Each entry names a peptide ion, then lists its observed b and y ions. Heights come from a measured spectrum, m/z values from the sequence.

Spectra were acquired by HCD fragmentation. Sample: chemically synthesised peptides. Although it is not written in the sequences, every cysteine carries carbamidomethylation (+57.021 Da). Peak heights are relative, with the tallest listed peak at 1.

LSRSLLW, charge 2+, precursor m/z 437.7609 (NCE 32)
201.123/0.030 (b2)
205.097/0.570 (y1)
318.181/0.090 (y2)
357.224/0.090 (b3)
444.257/0.210 (b4)
557.341/0.820 (b5)
670.425/1.000 (b6)
674.398/0.060 (y5)
761.430/0.210 (y6)

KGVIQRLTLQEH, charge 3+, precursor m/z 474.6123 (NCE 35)
156.077/1.000 (y1)
186.124/0.020 (b2)
285.119/0.150 (y2)
285.192/0.030 (b3)
341.722/0.020 (b6^2+)
398.276/0.030 (b4)
413.178/0.040 (y3)
448.787/0.040 (b8^2+)
505.329/0.070 (b9^2+)
512.780/0.060 (y8^2+)
526.262/0.060 (y4)
569.322/0.180 (y9^2+)
618.857/0.110 (y10^2+)
627.310/0.050 (y5)
633.880/0.050 (b11^2+)
647.367/0.690 (y11^2+)
896.495/0.020 (y7)
1024.553/0.030 (y8)
1137.637/0.020 (y9)

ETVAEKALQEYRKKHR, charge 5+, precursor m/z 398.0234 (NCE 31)
156.593/0.040 (y2^2+)
175.119/0.520 (y1)
220.640/0.020 (y3^2+)
231.098/0.020 (b2)
296.516/0.150 (y6^3+)
312.178/0.120 (y2)
339.530/0.010 (y7^3+)
362.738/0.040 (y5^2+)
382.216/0.110 (y8^3+)
419.911/0.080 (y9^3+)
440.273/0.040 (y3)
443.590/0.120 (y10^3+)
444.270/0.490 (y6^2+)
485.764/0.010 (b9^2+)
486.288/0.500 (y11^3+)
508.791/0.590 (y7^2+)
529.302/0.150 (y12^3+)
552.981/0.420 (y13^3+)
568.368/0.050 (y4)
572.820/0.750 (y8^2+)
586.004/0.020 (y14^3+)
629.362/0.490 (y9^2+)
664.881/1.000 (y10^2+)
728.928/0.230 (y11^2+)
793.450/0.030 (y12^2+)
842.462/0.020 (b8)
906.492/0.010 (b15^2+)

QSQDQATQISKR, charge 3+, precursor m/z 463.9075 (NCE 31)
175.119/0.340 (y1)
195.627/0.050 (y3^2+)
216.098/0.200 (b2)
252.169/0.070 (y4^2+)
303.214/0.080 (y2)
316.198/0.150 (y5^2+)
344.156/0.020 (b3)
366.722/0.490 (y6^2+)
390.246/0.930 (y3)
402.240/0.580 (y7^2+)
459.183/0.070 (b4)
466.270/0.220 (y8^2+)
503.330/1.000 (y4)
523.783/0.840 (y9^2+)
587.242/0.060 (b5)
587.812/0.200 (y10^2+)
732.436/0.600 (y6)
803.473/0.360 (y7)
931.532/0.060 (y8)
1046.559/0.070 (y9)

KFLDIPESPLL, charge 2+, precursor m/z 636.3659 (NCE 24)
132.102/0.100 (y1)
245.186/0.040 (y2)
342.239/0.420 (y3)
389.255/0.050 (b3)
429.271/0.110 (y4)
465.750/0.060 (b8^2+)
504.282/0.080 (b4)
514.277/0.290 (b9^2+)
570.819/0.130 (b10^2+)
617.366/1.000 (b5)
655.366/0.990 (y6)
714.419/0.040 (b6)
768.450/0.040 (y7)
843.461/0.100 (b7)
930.493/0.580 (b8)
1140.630/0.290 (b10)

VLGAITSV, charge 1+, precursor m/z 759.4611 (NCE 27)
205.118/0.090 (y2)
213.160/0.080 (b2)
270.181/0.180 (b3)
306.166/0.130 (y3)
341.218/1.000 (b4)
419.250/0.100 (y4)
454.302/0.340 (b5)
490.287/0.020 (y5)
547.309/0.040 (y6)
555.350/0.150 (b6)
642.382/0.070 (b7)
660.393/0.020 (y7)

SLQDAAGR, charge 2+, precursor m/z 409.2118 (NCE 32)
175.119/0.120 (y1)
187.611/0.040 (y4^2+)
201.123/0.220 (b2)
232.140/0.230 (y2)
303.178/0.230 (y3)
309.154/0.020 (y6^2+)
329.182/0.010 (b3)
374.215/0.710 (y4)
489.242/0.730 (y5)
617.300/1.000 (y6)

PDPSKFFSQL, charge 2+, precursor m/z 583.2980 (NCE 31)
132.102/0.080 (y1)
213.087/0.760 (b2)
260.160/0.040 (y2)
347.193/0.070 (y3)
477.258/0.280 (y8^2+)
641.329/0.050 (y5)
672.335/0.040 (b6)
769.424/0.100 (y6)
856.456/0.130 (y7)
906.436/0.050 (b8)
953.509/1.000 (y8)
1068.536/0.160 (y9)